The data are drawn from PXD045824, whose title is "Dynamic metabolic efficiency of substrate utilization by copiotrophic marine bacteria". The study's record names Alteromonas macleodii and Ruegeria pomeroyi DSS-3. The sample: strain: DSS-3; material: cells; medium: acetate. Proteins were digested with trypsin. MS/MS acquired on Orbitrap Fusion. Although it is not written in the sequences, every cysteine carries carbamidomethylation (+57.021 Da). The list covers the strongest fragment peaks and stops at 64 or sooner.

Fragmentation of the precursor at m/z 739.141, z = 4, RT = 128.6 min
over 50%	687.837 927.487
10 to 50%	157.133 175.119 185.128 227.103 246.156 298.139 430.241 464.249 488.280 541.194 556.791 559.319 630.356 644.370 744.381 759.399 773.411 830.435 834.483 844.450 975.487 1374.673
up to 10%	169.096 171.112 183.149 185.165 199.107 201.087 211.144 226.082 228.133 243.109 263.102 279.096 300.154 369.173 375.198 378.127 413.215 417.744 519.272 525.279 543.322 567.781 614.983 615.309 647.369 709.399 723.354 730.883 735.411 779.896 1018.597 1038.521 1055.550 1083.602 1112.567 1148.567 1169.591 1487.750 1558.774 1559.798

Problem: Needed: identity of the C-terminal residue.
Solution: Arginine, i.e. R.

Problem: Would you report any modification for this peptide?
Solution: No modification to report.

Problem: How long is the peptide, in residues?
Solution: A total of 27 residues.

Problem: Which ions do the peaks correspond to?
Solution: y1 (175.119), y2 (246.156), y3 (375.198), y4 (488.280), y5 (559.319), y6 (630.356), y7 (759.399), y8 (830.435), y9 (927.487), y9²⁺ (464.249), y10 (1055.550), y11 (1169.591), b2 (185.128), b7 (709.399), b10 (1018.597), b14 (1558.774), b14²⁺ (779.896), y10-NH3 (1038.521), y10-H2O²⁺ (519.272), a2 (157.133), AP internal (169.096), PL-CO internal (183.149), PE-CO internal (199.107), EA internal (201.087), PL internal (211.144), PE internal (227.103), LN internal (228.133), NQ internal (243.109), DF internal (263.102), YD internal (279.096), APE internal (298.139), APEA internal (369.173), DFD internal (378.127), PEAAR internal (525.279), YDFD internal (541.194)

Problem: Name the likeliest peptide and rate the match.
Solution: IAPEAARPLVYDFDLLNQPAEAALEAR
ID confidence: firm

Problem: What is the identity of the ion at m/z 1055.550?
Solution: The ion observed at m/z 1055.550 is y10. It represents the last 10 residues (QPAEAALEAR), charge 1+.